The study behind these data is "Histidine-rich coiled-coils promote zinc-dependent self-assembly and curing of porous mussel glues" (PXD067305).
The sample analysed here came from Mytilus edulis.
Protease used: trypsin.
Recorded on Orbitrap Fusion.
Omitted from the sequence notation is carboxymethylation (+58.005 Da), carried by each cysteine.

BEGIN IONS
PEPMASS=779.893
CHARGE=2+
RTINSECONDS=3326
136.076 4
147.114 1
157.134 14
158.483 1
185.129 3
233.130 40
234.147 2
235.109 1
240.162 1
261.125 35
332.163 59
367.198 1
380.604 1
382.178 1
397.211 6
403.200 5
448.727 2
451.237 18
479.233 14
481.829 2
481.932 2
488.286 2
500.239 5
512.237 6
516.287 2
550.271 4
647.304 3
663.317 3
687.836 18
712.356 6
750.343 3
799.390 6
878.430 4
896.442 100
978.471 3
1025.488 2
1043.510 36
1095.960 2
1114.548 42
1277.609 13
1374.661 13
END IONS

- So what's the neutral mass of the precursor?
  Computed: 1557.771 Da. Method: (m/z − 1.00728) × 2.

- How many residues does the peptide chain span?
  Residue count: 14.

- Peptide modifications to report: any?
  Negative.

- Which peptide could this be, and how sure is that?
  AIPYAFPSSLDYSK (prob. 0.99)

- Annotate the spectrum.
  - y8, 896.442
- int PYA, 332.163
- y10, 1114.548
- int PY-CO, 233.130
- y9, 1043.510
- int PY, 261.125
- y12(2+), 687.836
- a2, 157.134
- int PYAF, 479.233
- y12, 1374.661
- y11, 1277.609
- y4, 512.237
- y3, 397.211
- y7, 799.390
- y6, 712.356
- int PSSLD, 500.239
- int AFPS, 403.200
- y8-H2O, 878.430
- Y immonium, 136.076
- int PYAFPS, 663.317
- b2, 185.129
- y2, 234.147
- y8(2+), 448.727
- a5, 488.286
- b5, 516.287
- y1, 147.114
- int YA, 235.109
- int YAF, 382.178

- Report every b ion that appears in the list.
  b2 and b5.

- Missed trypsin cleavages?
  The peptide contains none.